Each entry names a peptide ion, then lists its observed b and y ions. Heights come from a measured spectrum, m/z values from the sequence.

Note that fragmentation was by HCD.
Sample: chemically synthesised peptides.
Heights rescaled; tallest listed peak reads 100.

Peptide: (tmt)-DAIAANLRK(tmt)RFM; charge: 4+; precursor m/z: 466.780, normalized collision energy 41
150.058=2 y1+,
297.127=3 y2+,
345.197=41 b1+,
360.562=1 y6+++,
405.747=4 y4++,
416.234=100 b2+,
445.934=2 y9+++,
453.228=2 y3+,
471.298=2 b9+++,
507.308=5 y11+++,
523.331=11 b10+++,
529.318=47 b3+,
572.354=4 b11+++,
600.355=24 b4+,
632.879=5 y8++,
668.398=15 y9++,
671.393=5 b5+,
724.940=5 y10++,
760.458=5 y11++,
785.435=3 b6+

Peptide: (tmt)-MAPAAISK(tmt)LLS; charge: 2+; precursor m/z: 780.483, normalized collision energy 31
361.211=58 b1+,
432.248=100 b2+,
529.301=2 b3+,
564.863=2 y9++,
600.338=6 b4+,
614.878=32 b8++,
671.420=62 b9++,
689.476=4 y4+,
727.962=86 b10++,
776.508=13 y5+,
784.459=9 b6+,
871.491=2 b7+,
889.592=6 y6+,
960.629=4 y7+,
1031.666=2 y8+,
1128.719=38 y9+,
1199.756=14 y10+

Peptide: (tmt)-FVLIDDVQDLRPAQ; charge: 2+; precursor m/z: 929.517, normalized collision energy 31
147.076=3 y1+,
315.166=19 y3+,
377.239=29 b1+,
471.267=7 y4+,
476.307=30 b2+,
584.352=100 y5+,
589.391=34 b3+,
702.475=18 b4+,
772.438=30 b11++,
817.502=22 b5+,
926.505=24 y8+,
932.529=25 b6+,
1031.597=5 b7+,
1041.532=17 y9+,
1156.559=10 y10+,
1159.656=3 b8+,
1269.643=9 y11+,
1274.683=24 b9+,
1382.727=6 y12+,
1481.796=4 y13+

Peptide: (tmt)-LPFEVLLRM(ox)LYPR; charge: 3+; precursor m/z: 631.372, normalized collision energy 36
175.119=27 y1+,
272.172=22 y2+,
343.254=100 b1+,
435.235=15 y3+,
440.307=3 b2+,
548.319=14 y4+,
587.375=31 b3+,
588.850=13 y9++,
599.381=17 b8++,
672.899=6 b9++,
695.354=5 y5+,
716.418=82 b4+,
726.905=1 y11++,
729.441=10 b10++,
775.432=23 y12++,
810.973=10 b11++,
815.486=45 b5+,
859.499=5 b12++,
928.570=22 b6+,
1041.655=5 b7+

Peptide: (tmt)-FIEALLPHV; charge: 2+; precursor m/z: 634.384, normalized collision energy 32
255.145=28 y2+,
352.198=100 y3+,
377.239=5 b1+,
465.282=4 y4+,
490.323=5 b2+,
575.845=15 b8++,
619.365=11 b3+,
690.402=35 b4+,
803.486=84 b5+,
916.570=82 b6+

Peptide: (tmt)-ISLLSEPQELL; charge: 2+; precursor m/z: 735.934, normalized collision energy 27
132.102=2 y1+,
245.186=10 y2+,
343.254=2 b1+,
374.229=2 y3+,
543.370=4 b3+,
599.340=20 y5+,
656.454=19 b4+,
743.486=11 b5+,
872.529=100 b6+,
969.582=1 b7+,
1097.640=7 b8+,
1226.683=13 b9+

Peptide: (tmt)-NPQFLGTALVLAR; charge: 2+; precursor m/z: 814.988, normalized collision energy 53
175.119=70 y1+,
246.156=14 y2+,
344.213=100 b1+,
359.240=10 y3+,
441.266=15 b2+,
457.295=2 y9++,
569.324=49 b3+,
571.393=3 y5+,
642.430=4 y6+,
716.393=28 b4+,
743.477=1 y7+,
800.499=6 y8+,
829.477=5 b5+,
886.498=6 b6+,
913.583=2 y9+,
987.546=3 b7+,
1058.583=2 b8+

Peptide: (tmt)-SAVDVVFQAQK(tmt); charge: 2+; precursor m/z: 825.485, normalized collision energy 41
317.202=23 b1+,
376.276=21 y1+,
388.239=30 b2+,
487.308=17 b3+,
504.334=14 y2+,
575.371=15 y3+,
602.335=100 b4+,
701.403=35 b5+,
703.430=6 y4+,
800.472=20 b6+,
850.498=9 y5+,
947.540=6 b7+,
949.567=4 y6+,
1048.635=3 y7+,
1075.599=3 b8+,
1146.636=1 b9+,
1163.662=2 y8+

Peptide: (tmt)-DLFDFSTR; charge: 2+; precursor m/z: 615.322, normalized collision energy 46
175.119=66 y1+,
276.167=11 y2+,
313.151=1 y5++,
345.197=89 b1+,
363.199=9 y3+,
458.281=51 b2+,
510.267=70 y4+,
605.350=27 b3+,
625.294=5 y5+,
720.377=100 b4+,
772.362=4 y6+,
867.445=7 b5+,
885.446=17 y7+,
954.477=1 b6+

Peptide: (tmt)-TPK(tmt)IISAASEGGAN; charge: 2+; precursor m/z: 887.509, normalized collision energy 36
133.061=42 y1+,
204.098=16 y2+,
261.119=6 y3+,
318.141=13 y4+,
331.218=81 b1+,
447.183=5 y5+,
534.215=5 y6+,
585.387=91 b7++,
605.253=2 y7+,
620.905=100 b8++,
664.421=73 b9++,
728.942=60 b10++,
757.453=66 b11++,
785.529=16 b3+,
785.964=93 b12++,
821.482=26 b13++,
898.613=18 b4+,
1011.697=14 b5+,
1098.729=10 b6+,
1169.766=10 b7+,
1240.803=9 b8+,
1327.835=3 b9+,
1443.800=3 y13+,
1456.878=2 b10+

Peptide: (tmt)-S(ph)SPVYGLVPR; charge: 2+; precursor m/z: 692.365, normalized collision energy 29
175.119=24 y1+,
272.172=98 y2+,
371.240=21 y3+,
397.169=100 b1+,
484.201=29 b2+,
484.324=6 y4+,
541.346=25 y5+,
581.253=4 b3+,
680.322=26 b4+,
704.409=24 y6+,
803.477=5 y7+,
843.385=11 b5+,
987.562=76 y9+,
1013.491=26 b7+,
1112.559=45 b8+,
1209.612=4 b9+